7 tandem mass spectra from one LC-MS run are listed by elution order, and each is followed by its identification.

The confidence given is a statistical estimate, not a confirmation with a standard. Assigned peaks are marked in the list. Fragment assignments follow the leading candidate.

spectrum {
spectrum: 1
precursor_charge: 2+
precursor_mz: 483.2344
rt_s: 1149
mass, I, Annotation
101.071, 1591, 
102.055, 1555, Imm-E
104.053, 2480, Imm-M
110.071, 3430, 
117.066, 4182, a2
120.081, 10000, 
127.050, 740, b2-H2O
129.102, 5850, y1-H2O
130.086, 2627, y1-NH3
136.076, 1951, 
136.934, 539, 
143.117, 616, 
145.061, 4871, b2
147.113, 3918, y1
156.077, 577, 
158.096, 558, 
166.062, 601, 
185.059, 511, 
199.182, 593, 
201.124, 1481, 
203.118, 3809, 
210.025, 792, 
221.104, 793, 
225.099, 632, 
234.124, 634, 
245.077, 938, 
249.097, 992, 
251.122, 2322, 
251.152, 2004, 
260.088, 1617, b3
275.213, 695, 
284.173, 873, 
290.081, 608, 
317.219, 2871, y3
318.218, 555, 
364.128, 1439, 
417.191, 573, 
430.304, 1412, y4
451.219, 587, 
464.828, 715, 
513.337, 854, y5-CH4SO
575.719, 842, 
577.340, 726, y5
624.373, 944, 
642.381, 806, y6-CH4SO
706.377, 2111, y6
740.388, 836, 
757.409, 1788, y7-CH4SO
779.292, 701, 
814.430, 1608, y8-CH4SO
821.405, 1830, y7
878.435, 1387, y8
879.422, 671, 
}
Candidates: {"SGDEM[Oxidation]IGLK": "near certain"}
PTMs: oxidation on M5
Precursor neutral mass: 964.454 Da

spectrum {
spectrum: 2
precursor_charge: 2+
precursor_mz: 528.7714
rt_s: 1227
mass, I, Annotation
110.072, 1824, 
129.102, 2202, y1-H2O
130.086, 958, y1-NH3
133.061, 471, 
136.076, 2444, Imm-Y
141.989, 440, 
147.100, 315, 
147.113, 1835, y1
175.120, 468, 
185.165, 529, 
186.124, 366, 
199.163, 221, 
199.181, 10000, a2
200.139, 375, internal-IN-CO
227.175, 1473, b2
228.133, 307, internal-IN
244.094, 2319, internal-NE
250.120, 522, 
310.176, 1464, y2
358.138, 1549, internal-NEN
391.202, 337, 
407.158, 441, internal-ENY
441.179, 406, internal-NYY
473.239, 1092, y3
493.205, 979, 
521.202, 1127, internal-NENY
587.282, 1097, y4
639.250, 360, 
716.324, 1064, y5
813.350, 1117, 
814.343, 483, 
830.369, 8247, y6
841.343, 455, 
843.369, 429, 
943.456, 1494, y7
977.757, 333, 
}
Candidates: {"LINENYYK": "near certain"}
PTMs: none
Precursor neutral mass: 1055.528 Da

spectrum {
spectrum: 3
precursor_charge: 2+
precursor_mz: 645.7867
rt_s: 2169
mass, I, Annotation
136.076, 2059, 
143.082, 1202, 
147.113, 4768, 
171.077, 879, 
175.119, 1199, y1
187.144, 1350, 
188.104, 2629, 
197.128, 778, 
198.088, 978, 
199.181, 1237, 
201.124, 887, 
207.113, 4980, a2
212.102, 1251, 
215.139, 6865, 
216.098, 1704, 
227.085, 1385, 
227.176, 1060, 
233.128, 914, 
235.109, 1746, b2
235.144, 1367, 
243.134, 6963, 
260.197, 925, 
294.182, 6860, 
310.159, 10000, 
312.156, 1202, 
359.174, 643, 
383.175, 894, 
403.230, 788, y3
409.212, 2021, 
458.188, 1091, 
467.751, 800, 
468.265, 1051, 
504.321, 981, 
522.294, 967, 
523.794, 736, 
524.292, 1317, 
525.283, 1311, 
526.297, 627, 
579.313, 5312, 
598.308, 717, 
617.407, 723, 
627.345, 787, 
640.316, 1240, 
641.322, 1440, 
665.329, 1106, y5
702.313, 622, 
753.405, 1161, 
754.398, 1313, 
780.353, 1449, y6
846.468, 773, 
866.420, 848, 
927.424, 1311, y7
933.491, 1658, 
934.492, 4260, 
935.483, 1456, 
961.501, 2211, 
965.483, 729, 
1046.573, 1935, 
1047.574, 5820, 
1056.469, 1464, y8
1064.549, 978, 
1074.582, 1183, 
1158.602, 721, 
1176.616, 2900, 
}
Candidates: {"SFEFDFDIDR": "very likely"}
PTMs: none
Precursor neutral mass: 1289.559 Da

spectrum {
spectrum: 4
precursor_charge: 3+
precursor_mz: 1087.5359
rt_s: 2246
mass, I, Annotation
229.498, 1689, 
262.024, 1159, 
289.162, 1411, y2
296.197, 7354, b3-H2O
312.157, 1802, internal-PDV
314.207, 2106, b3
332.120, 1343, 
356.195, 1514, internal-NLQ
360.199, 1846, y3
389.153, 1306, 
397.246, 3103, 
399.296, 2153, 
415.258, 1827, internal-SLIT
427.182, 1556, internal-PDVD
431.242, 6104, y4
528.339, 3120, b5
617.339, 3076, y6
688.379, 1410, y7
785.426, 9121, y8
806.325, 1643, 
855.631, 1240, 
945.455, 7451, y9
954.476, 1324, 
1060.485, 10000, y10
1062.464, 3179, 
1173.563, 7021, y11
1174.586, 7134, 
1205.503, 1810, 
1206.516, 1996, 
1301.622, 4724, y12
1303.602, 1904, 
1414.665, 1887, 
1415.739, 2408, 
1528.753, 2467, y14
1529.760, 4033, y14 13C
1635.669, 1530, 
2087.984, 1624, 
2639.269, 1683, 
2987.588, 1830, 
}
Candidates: {"LSLITPDVDTYDEGNVNLQIDC[Carbamidomethyl]PASVAANR": "very likely"}
PTMs: carbamidomethylation on C22
Precursor neutral mass: 3259.586 Da

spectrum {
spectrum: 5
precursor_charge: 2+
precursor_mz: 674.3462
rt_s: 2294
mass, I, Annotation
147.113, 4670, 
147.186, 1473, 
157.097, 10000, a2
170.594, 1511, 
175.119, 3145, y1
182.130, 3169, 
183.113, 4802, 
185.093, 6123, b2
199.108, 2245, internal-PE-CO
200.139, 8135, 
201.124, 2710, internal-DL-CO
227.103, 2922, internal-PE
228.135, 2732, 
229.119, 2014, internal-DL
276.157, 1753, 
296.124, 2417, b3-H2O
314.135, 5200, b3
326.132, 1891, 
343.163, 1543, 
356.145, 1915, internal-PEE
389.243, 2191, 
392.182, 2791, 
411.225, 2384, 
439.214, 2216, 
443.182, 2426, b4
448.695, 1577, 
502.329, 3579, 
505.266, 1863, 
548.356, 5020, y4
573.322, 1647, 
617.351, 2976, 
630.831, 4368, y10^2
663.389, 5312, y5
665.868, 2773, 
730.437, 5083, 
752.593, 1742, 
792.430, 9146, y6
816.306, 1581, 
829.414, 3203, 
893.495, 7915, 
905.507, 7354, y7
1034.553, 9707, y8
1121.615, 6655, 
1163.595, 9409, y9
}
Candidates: {"SPEELEDLFLR": "near certain"}
PTMs: none
Precursor neutral mass: 1346.678 Da
Another precursor seems to contribute: QVDLYIDLLEK [z=2] - y1 = 147.113; b2 = 228.135; y2 = 276.157; b3 = 343.163; y3 = 389.243; y5 = 617.351; y6 = 730.437; y7 = 893.495; y9 = 1121.615

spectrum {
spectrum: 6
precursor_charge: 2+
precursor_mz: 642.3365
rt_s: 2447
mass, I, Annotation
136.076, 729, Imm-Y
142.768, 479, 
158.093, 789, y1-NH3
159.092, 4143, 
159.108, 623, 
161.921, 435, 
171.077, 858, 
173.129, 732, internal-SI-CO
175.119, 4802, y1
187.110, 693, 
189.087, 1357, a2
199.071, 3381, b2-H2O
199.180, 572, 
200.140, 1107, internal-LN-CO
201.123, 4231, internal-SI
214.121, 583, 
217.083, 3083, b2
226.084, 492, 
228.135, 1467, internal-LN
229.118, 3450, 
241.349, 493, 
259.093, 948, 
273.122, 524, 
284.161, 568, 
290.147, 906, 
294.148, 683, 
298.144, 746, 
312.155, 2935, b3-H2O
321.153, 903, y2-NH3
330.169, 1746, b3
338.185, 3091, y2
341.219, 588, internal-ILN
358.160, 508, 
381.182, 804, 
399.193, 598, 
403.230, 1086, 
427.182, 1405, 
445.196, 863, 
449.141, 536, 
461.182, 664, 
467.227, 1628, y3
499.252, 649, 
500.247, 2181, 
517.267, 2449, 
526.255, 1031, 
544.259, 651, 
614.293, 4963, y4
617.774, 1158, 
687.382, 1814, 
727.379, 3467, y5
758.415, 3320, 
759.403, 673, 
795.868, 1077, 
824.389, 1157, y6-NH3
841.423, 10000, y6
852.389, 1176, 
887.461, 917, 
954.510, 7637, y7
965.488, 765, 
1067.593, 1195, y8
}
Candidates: {"ESILNLFEYR": "near certain"}
PTMs: none
Precursor neutral mass: 1282.658 Da

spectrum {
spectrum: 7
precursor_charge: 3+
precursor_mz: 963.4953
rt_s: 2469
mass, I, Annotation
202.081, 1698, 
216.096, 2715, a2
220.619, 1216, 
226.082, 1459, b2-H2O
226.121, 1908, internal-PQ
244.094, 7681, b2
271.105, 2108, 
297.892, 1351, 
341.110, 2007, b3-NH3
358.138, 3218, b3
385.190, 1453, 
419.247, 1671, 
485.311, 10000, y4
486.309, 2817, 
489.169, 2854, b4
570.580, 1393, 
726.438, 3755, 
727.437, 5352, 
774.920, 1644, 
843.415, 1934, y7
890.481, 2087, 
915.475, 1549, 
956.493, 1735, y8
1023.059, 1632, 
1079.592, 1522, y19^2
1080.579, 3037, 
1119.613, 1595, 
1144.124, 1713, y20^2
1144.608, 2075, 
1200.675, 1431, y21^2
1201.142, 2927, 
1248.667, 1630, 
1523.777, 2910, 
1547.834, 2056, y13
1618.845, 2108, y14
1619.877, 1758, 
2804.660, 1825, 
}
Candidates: {"NENMLENAQLIAHLNNIIENDPQLK": "very likely"}
PTMs: none
Precursor neutral mass: 2887.464 Da

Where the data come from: Conditions of this sample: organism: Plasmodium falciparum; strain: NF54; extract: streptavidin pull-down of biotinylated proteins; method: nanoLC-MS/MS Orbitrap Exploris 480 DDA positive mode. Proteins were cut into peptides with trypsin. Fragmentation technique: HCD.